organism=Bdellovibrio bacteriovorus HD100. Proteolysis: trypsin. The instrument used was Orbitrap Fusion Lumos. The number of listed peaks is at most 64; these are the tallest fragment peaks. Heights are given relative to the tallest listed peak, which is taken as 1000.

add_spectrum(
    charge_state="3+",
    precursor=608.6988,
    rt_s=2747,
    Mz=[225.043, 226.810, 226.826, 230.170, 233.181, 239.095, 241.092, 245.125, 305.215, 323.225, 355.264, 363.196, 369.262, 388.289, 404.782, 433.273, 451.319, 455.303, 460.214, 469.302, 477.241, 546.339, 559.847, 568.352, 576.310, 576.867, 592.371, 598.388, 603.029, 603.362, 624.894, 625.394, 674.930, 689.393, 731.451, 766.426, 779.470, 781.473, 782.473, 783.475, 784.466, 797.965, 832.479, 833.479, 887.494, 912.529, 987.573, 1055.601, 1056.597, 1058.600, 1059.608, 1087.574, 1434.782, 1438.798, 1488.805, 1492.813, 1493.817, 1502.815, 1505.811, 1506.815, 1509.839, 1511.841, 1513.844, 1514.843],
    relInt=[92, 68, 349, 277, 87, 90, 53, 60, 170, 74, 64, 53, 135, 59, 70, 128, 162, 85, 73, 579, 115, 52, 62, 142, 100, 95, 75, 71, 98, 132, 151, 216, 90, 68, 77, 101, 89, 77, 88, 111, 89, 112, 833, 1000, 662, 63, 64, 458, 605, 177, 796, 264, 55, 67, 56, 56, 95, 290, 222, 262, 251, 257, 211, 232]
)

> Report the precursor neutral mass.
Neutral mass: 1823.075 Da; formula: (m/z − 1.00728) × 3.

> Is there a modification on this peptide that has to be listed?
Yes, report a TMTpro tag on the N-terminus and a TMTpro tag on K1.

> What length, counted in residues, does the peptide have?
11 residues.

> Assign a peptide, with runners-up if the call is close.
[TMTpro]-K[TMTpro]AEPTLVNTSR (very high)

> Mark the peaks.
| m/z | ion |
|---|---|
| 363.196 | y3 |
| 477.241 | y4 |
| 576.310 | y5 |
| 689.393 | y6 |
| 887.494 | y8 |
| 1087.574 | y10 |
| 369.262 | b1++ |
| 404.782 | b2++ |
| 469.302 | b3++ |
| 568.352 | b5++ |
| 624.894 | b6++ |
| 731.451 | b8++ |
| 245.125 | y2-NH3 |
| 460.214 | y4-NH3 |
| 603.029 | precursor-NH3+++ |
| 305.215 | tag ion |
| 603.362 | precursor-NH3+++ isotope |
| 625.394 | b6++ isotope |

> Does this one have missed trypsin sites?
1 skipped, after K1.